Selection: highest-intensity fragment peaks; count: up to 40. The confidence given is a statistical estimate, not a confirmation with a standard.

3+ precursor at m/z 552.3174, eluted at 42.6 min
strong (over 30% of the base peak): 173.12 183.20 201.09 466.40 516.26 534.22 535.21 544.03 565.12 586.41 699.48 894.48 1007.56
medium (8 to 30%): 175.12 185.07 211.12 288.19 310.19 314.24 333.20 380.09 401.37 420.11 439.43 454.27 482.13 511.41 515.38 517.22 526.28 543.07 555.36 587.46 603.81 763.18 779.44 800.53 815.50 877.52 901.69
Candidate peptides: {"TVIVDPETTLANLIR": "near certain, 99%"}
Mods: none | Elemental formula: C73H127N19O24 | Theoretical neutral mass: 1653.9301 Da | Error: +0.1 ppm | Bonds covered: 11 of 14 | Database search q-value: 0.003 | Precursor neutral mass: 1653.930 Da
Interpreted peaks: a2 (173.12), y1 (175.12), b2-H2O (183.20), b2 (201.09), y2 (288.19), b3 (314.24), y3 (401.37), y4 (515.38), y9 2+ (516.26), b10-H2O 2+ (526.28), y10-H2O 2+ (555.36), y5 (586.41), y5 isotope (587.46), y6 (699.48), y7 (800.53), y8 (901.69)

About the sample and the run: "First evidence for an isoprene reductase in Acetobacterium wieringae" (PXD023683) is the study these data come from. Recorded for this sample: organism: enrichment culture (Acetobacterium wieringae and Comamonas sp.); material: cells; medium: H2/bicarbonate minimal medium; treatment: no isoprene; time: 10 days. Proteins were cut into peptides with trypsin. Mass spectrometer: Orbitrap Fusion Lumos. Fragmentation method: HCD. Fragment tolerance: 0.5 m/z.